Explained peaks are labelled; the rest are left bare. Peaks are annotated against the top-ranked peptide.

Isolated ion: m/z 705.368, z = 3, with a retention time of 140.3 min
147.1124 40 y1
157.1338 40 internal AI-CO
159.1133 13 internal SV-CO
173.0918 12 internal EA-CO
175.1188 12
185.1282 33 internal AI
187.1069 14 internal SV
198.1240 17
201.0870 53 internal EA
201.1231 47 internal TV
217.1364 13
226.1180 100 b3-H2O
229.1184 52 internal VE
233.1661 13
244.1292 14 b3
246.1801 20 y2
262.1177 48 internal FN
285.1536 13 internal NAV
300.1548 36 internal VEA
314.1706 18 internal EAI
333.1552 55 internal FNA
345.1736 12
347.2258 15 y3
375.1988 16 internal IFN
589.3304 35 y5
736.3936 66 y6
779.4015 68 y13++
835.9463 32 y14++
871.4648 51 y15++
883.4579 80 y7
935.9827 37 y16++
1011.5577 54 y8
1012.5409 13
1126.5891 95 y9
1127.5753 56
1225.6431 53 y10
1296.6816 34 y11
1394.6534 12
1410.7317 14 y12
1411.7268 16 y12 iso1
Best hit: GSVEAIFNAVDKFFNQTVK
Assignment confidence: 0.99
PTMs: none | Formula: C97H148N24O29 | Calculated monoisotopic mass: 2113.0844 Da | Cleavages seen: 15 of 18 | Protein: 2-isopropylmalate synthase (leuA, A0AAX1K392) | Taxon: Streptococcus mutans

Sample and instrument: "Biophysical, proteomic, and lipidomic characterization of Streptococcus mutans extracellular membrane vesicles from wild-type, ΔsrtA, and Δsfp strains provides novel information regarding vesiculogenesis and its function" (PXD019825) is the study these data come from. Derived from Streptococcus mutans serotype C. Conditions of this sample: material: cytoplasmic membrane; medium: Terleckyj defined medium; genotype: sfp deletion. Proteins were subjected to digestion with trypsin. The instrument in this experiment was Q Exactive HF.